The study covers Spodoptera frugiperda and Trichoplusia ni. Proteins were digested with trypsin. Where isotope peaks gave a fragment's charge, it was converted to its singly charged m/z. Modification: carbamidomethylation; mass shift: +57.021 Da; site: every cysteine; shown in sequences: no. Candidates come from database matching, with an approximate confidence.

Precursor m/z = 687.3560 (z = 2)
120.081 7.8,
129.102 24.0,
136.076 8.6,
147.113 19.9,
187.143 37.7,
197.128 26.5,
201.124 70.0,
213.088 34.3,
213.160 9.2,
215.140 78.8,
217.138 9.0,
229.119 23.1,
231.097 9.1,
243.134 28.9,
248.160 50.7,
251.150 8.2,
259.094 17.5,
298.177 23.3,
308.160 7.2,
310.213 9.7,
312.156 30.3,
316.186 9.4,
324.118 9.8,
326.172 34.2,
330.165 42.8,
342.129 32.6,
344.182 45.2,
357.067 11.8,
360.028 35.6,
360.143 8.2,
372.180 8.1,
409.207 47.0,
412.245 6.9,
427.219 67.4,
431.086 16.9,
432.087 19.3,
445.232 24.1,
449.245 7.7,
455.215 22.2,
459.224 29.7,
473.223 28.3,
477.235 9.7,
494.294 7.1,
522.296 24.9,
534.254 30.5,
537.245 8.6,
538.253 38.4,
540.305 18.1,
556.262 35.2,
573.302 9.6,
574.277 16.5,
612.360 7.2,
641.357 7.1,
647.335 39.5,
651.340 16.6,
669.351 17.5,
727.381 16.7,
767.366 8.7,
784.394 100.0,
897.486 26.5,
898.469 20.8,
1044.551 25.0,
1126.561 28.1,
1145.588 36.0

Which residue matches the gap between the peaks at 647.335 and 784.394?
Peak-to-peak difference 137.059; matches histidine (H), residue mass 137.059.

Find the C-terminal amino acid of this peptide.
K = lysine.

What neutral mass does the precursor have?
1372.697 Da, which is the difference m/z − 1.00728 multiplied by 2.

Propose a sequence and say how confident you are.
DLTFIHLGNDTK - 0.99

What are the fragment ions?
immonium F: 120.081
y1-H2O: 129.102
y1: 147.113
a2: 201.124
b2: 229.119
y2: 248.160
b3-H2O: 312.156
b3: 330.165
b8²⁺: 449.245
b4-H2O: 459.224
b4: 477.235
y5: 534.254
y10²⁺: 573.302
y6: 647.335
b6: 727.381
y7-NH3: 767.366
y7: 784.394
b8: 897.486
y9: 1044.551
b10: 1126.561
y10: 1145.588

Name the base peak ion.
Ion y7 is the peak at m/z 784.394: the last 7 residues (HLGNDTK), charge 1+.

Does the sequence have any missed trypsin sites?
None.

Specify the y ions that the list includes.
y1, y2, y5, y6, y7, y9 and y10.